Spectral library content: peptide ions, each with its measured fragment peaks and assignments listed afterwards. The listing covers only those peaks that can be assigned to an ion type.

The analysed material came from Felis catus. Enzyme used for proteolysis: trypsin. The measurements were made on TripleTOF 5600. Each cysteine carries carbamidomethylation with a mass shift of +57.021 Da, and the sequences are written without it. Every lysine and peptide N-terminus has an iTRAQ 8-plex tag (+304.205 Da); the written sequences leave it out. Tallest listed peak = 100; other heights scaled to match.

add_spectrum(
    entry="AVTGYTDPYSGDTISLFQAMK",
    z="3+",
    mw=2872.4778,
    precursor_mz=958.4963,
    ions={136.076: (11.4, "Y immonium"), 201.124: (5.5, "int. VT"), 261.122: (7.1, "int. PY"), 276.136: (6.2, "int. FQ"), 305.212: (11.5, "whole tag"), 361.133: (6.5, "int. SGDT"), 376.248: (42.7, "b1"), 447.318: (6.4, "a2"), 451.317: (42.4, "y1"), 475.316: (37.9, "b2"), 576.368: (9.5, "b3"), 582.357: (25.4, "y2"), 621.253: (5.2, "int. PYSGDT"), 653.391: (32.1, "y3"), 764.421: (7.8, "y4-NH3"), 768.454: (6.9, "a5"), 781.458: (9.8, "y4"), 796.449: (13.5, "b5"), 879.493: (4.6, "b6-H2O"), 897.488: (11.1, "b6"), 928.514: (23.0, "y5"), 994.502: (5.5, "b7-H2O"), 1012.528: (100.0, "b7"), 1041.617: (5.4, "y6"), 1109.599: (5.3, "b8"), 1128.639: (11.4, "y7"), 1272.636: (13.3, "b9"), 1359.664: (4.8, "b10")}
)
Match probability: 0.99

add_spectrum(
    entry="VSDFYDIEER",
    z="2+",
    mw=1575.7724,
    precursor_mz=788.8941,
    ions={136.076: (21.5, "Y immonium"), 158.092: (12.8, "y1-NH3"), 175.120: (74.5, "y1"), 304.162: (71.9, "y2"), 305.211: (47.4, "whole tag"), 376.280: (15.9, "a1"), 404.282: (77.7, "b1"), 546.295: (100.0, "y4"), 606.340: (39.7, "b3"), 753.413: (13.0, "b4"), 824.370: (13.1, "y6"), 971.433: (86.2, "y7"), 1031.499: (32.5, "b6"), 1086.471: (13.3, "y8"), 1173.523: (52.3, "y9"), 1273.639: (34.5, "b8")}
)
Match probability: 0.99

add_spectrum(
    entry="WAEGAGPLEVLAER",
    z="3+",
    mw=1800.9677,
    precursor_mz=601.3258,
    ions={158.092: (20.7, "y1-NH3"), 159.091: (17.3, "W immonium"), 175.119: (100.0, "y1"), 268.167: (15.1, "int. GPL"), 305.210: (47.3, "whole tag"), 340.188: (24.0, "int. PLE"), 358.178: (15.9, "y3-NH3"), 375.200: (27.8, "y3"), 463.293: (26.4, "a1"), 488.280: (48.5, "y4"), 491.288: (76.5, "b1"), 562.326: (37.7, "b2"), 587.347: (93.0, "y5"), 716.395: (71.5, "y6"), 748.390: (42.3, "b4"), 829.488: (14.4, "y7"), 876.448: (56.6, "b6"), 983.557: (17.1, "y9")}
)
Match probability: 0.99

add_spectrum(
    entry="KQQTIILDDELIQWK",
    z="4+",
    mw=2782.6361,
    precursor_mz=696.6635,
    ions={101.072: (6.4, "Q immonium"), 159.092: (34.5, "W immonium"), 199.181: (8.8, "int. II-CO"), 227.177: (7.3, "int. II"), 242.149: (6.8, "int. IQ"), 305.211: (27.7, "whole tag"), 344.145: (8.8, "int. LDD"), 451.314: (100.0, "y1"), 497.319: (12.7, "b3 2+"), 637.391: (71.8, "y2"), 737.511: (11.1, "b1"), 747.447: (18.2, "y3-H2O"), 748.433: (22.9, "y3-NH3"), 765.460: (10.0, "y3"), 1066.678: (7.1, "a4"), 1076.672: (18.4, "b4-H2O"), 1094.675: (44.8, "b4"), 1179.769: (14.2, "a5"), 1189.761: (11.7, "b5-H2O"), 1207.761: (51.6, "b5"), 1320.842: (49.7, "b6"), 1433.941: (15.6, "b7"), 1548.959: (14.2, "b8"), 1663.969: (34.3, "b9"), 1793.041: (41.2, "b10")}
)
Match probability: 0.99

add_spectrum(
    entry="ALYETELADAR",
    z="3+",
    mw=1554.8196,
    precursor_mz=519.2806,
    ions={136.077: (100.0, "Y immonium"), 158.090: (9.7, "y1-NH3"), 175.120: (34.2, "y1"), 229.128: (10.5, "y2-NH3"), 246.156: (75.3, "y2"), 361.185: (14.1, "y3"), 376.248: (94.6, "b1"), 432.221: (15.9, "y4"), 461.337: (13.9, "a2"), 489.330: (69.2, "b2"), 545.306: (25.6, "y5"), 624.406: (10.0, "a3"), 652.402: (16.5, "b3"), 775.384: (12.3, "y7"), 781.439: (7.8, "b4"), 886.422: (7.2, "y8-H2O")}
)
Match probability: 0.99